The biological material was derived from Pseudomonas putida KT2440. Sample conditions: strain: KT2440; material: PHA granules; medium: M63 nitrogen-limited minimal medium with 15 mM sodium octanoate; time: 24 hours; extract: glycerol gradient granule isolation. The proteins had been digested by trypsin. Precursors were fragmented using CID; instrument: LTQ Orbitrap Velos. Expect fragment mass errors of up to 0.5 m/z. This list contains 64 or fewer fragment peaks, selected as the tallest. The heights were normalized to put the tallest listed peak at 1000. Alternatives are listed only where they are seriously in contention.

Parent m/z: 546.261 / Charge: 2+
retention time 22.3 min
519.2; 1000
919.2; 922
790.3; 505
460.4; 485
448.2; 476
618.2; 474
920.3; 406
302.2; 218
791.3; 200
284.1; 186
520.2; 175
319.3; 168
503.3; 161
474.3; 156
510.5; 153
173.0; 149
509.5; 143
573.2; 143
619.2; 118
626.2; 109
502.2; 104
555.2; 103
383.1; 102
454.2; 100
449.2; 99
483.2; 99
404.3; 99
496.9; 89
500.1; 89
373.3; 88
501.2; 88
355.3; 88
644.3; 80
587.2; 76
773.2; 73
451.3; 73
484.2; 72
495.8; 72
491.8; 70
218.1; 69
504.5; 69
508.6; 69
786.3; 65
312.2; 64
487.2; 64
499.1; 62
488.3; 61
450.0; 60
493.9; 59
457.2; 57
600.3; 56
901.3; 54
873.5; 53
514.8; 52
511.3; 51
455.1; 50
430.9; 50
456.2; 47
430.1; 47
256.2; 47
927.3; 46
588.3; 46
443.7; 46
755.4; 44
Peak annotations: {"173.0": "b_2", "218.1": "y_2", "284.1": "b_3-H2O", "302.2": "b_3", "319.3": "y_3", "430.1": "y_4-H2O", "448.2": "y_4", "449.2": "y_4 M+1", "460.4": "y_8²⁺", "474.3": "b_4", "495.8": "y_9²⁺", "502.2": "y_5-NH3", "519.2": "y_5", "520.2": "y_5 M+1", "555.2": "b_5-H2O", "573.2": "b_5", "600.3": "y_6-H2O", "618.2": "y_6", "619.2": "y_6 M+1", "626.2": "b_6-H2O", "644.3": "b_6", "755.4": "b_7-H2O", "790.3": "y_7", "791.3": "y_7 M+1", "901.3": "y_8-H2O", "919.2": "y_8", "920.3": "y_8 M+1", "927.3": "b_9-H2O"}
Peptide call: TAED(+57.02)VAETAK
Confidence: high
Chemical formula: C44H74N12O20 | Cleavages seen: 8 of 9 | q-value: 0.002 | Source protein: Polyhydroxyalkanoate granule-associated protein GA2 (PP_5007, Q88D21) | Measured neutral mass: 1090.507 Da | Order not shown by the fragments: A9-K10